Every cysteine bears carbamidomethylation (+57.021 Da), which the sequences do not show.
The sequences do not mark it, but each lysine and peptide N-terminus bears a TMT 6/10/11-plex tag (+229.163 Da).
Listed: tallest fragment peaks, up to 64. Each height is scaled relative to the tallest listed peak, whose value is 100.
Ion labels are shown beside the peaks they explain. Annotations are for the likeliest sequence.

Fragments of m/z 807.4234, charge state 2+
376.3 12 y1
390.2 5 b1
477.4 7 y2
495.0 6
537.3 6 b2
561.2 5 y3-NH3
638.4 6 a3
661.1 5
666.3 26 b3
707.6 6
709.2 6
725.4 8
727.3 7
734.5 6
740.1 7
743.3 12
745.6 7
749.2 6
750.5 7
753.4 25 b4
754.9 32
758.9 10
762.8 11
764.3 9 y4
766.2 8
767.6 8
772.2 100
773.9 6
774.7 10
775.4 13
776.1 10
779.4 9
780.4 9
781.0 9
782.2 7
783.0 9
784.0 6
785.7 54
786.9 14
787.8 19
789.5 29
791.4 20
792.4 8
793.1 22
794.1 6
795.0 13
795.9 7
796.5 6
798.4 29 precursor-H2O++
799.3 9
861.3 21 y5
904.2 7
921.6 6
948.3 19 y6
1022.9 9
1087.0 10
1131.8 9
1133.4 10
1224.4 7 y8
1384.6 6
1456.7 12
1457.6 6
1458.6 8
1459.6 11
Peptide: CFESPWTTK, probability 0.99
Calculated monoisotopic mass: 1612.8325 Da
Backbone bonds with an ion: 7 of 8
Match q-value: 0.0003
Organism: Homo sapiens
Observed mass: 1612.832 Da
Residues whose order the peaks leave open: W6-T7

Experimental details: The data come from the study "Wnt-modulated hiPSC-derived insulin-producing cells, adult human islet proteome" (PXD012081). In terms of species, the sample is from Homo sapiens. Conditions of this sample: run type: fraction series; material: hiPSC-derived pancreatic endocrine cells and adult pancreatic islets (mixed in TMT pool); extract: basic pH reversed-phase peptide fraction. Cleaved with trypsin. The measurements used Orbitrap Fusion as the mass spectrometer and CID for fragmentation. Fragment tolerance: 0.5 m/z.